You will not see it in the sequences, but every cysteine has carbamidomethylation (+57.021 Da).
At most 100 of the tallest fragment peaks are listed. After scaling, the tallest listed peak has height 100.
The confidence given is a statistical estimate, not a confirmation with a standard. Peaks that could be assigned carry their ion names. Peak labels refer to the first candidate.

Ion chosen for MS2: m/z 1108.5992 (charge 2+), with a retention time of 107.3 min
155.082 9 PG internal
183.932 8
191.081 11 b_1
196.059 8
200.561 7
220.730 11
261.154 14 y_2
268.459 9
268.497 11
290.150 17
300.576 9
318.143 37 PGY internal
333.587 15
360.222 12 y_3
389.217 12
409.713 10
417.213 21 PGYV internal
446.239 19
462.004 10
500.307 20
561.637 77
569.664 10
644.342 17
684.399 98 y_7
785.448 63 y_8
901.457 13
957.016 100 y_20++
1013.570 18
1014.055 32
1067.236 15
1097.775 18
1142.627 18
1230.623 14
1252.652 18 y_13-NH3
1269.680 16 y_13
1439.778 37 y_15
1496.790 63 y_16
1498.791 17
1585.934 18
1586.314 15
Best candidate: (carb)-FLPGYVGGIQEGAVTPAGVVNK (confidence 0.90)
Modified residues: carbamylation on the N-terminus | Molecular formula: C101H158N26O30 | Cleavages seen: 9 of 21 | Protein match: 7-dehydrocholesterol reductase (DHCR7, Q9UBM7) | Protein positions: 121-142 | Organism: Homo sapiens

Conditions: Sample from Homo sapiens. Cleavage enzyme: trypsin. The peptide ions were fragmented by HCD.